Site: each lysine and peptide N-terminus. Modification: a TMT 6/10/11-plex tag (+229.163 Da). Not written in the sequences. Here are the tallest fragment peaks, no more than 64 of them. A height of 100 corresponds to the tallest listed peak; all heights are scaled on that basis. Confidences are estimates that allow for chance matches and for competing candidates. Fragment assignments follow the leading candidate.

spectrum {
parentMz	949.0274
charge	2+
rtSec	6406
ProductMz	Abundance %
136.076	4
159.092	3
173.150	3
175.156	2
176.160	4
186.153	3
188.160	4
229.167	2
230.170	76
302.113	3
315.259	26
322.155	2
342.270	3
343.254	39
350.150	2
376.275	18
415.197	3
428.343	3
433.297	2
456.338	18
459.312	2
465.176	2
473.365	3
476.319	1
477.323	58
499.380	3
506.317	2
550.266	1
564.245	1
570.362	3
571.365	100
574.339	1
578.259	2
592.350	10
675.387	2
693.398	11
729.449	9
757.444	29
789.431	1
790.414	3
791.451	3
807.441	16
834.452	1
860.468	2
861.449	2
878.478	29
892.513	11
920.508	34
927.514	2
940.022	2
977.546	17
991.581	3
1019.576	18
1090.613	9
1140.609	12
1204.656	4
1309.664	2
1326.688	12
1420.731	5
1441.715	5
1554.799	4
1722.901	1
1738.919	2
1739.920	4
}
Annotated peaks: 376.275 = y1 +K, 477.323 = y2 +T, 592.350 = y3 +D, 693.398 = y4 +T, 807.441 = y5 +N, 878.478 = y6 +A, 977.546 = y7 +V, 1140.609 = y8 +Y, 1326.688 = y9 +W, 1441.715 = y10 +D, 1554.799 = y11 +L, 343.254 = b1 +I, 456.338 = b2 +L, 571.365 = b3 +D, 757.444 = b4 +W, 920.508 = b5 +Y, 1019.576 = b6 +V, 1090.613 = b7 +A, 1204.656 = b8 +N, 1420.731 = b10 +TD, 459.312 = y2-H2O, 574.339 = y3-H2O, 675.387 = y4-H2O, 789.431 = y5-H2O, 790.414 = y5-NH3, 860.468 = y6-H2O, 861.449 = y6-NH3, 1309.664 = y9-NH3, 315.259 = a1, 428.343 = a2, 729.449 = a4, 892.513 = a5, 991.581 = a6, 940.022 = precursor-H2O++, 302.113 = DW internal, 322.155 = WY-CO internal, 350.150 = WY internal, 415.197 = LDW internal, 465.176 = DWY internal, 564.245 = DWYV internal, 578.259 = LDWY internal, 136.076 = imm(Y), 159.092 = imm(W), 230.170 = tag ion
Call: ILDWYVANTDTK
Reliability: 0.99
Not ruled out: none found
Formula: C82[13C]8H139N17[15N]2O25 | Error: +0.2 ppm | Explained intensity: 93% | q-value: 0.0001 | Protein: Probable transaldolase (Taldo, Q9W1G0) | Species: Drosophila melanogaster

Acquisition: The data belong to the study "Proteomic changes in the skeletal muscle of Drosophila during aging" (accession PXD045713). Derived from Drosophila melanogaster. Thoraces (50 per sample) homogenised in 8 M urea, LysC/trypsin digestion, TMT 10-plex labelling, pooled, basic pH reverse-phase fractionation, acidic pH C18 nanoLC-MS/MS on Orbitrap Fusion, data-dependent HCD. Sample details: run type: fraction series; strain: w1118; material: thorax (skeletal muscle), male; mixed conditions: age 1 week and 8 weeks; fraction: 6. Digest: trypsin. Measured on Orbitrap Fusion (HCD).